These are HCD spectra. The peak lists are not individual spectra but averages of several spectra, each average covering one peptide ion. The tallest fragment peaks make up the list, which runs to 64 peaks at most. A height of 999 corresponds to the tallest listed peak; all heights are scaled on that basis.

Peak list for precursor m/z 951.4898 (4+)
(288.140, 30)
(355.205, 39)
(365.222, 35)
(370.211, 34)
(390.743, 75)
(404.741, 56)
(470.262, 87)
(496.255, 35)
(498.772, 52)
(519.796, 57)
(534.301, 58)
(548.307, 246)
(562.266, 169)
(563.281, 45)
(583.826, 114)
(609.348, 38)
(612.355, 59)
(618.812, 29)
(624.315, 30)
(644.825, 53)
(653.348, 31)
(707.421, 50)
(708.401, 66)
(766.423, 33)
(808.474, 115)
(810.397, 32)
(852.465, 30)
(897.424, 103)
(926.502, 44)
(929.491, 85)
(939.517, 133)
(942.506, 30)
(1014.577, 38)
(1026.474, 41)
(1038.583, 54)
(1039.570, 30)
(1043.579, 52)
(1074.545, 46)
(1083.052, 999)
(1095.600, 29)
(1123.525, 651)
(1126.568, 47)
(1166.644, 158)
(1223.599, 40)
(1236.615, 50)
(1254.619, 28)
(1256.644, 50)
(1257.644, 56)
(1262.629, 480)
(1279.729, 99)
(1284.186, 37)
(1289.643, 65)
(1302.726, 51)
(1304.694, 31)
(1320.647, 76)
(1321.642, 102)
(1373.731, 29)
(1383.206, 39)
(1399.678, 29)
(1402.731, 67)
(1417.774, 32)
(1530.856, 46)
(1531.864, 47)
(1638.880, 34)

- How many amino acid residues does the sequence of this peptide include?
  It contains 34 residues.

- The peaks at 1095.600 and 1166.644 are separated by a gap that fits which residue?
  Delta = 71.044; match: alanine (A) (residue mass 71.037).

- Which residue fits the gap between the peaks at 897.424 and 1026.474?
  The residue matching the gap of 129.050 is glutamate (E), residue mass 129.043.

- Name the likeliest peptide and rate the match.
  AQGIKNPVMVGAIPFDPRQPSSLYIPESWQSFSR (0.99)

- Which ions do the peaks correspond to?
  496.26 [y4]; 624.32 [y5]; 810.40 [y6]; 897.42 [y7]; 1026.47 [y8]; 1123.53 [y9]; 562.27 [y9^2+]; 1236.62 [y10]; 618.81 [y10^2+]; 1399.68 [y11]; 1083.05 [y18^2+]; 1262.63 [y21^2+]; 1383.21 [y24^2+]; 370.21 [b4]; 612.36 [b6]; 355.21 [b7^2+]; 808.47 [b8]; 404.74 [b8^2+]; 939.52 [b9]; 470.26 [b9^2+]; 1038.58 [b10]; 519.80 [b10^2+]; 1095.60 [b11]; 548.31 [b11^2+]; 1166.64 [b12]; 583.83 [b12^2+]; 1279.73 [b13]; 1638.88 [b16]; 1284.19 [b24^2+]; 926.50 [b26^3+]; 1074.55 [y18-NH3^2+]; 288.14 [int(MVG)]; 653.35 [int(PRQPSS)]; 1039.57 [b10 13C]

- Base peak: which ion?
  m/z 1083.052 is assigned as y18^2+, that is, the last 18 residues (PRQPSSLYIPESWQSFSR), charge 2+.

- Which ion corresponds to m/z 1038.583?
  Ion b10 is the peak at m/z 1038.583: the first 10 residues (AQGIKNPVMV), charge 1+.

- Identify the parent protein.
  Isochorismate synthase EntC (entC, P0AEJ2), residues 66 to 99.